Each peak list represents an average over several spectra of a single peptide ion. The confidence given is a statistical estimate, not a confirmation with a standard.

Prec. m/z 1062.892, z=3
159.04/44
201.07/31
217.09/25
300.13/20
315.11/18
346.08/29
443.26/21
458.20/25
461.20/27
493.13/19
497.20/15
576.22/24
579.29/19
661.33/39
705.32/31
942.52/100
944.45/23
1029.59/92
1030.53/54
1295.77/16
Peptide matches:
#1 VESEFLPLYSTYGIGLTTWSPLASGVLTGK (prob. 60%)
Identified fragments: 942.52 (y10), 1029.59 (y11), 1030.53 (y11 iso1), 159.04 (immonium W), 661.33 (y7), 201.07 (a2), 705.32 (b6), 458.20 (b8 2+)

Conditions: The sample is from Zea mays. Note that fragmentation was by HCD. Expect fragment mass errors of up to 0.5 m/z.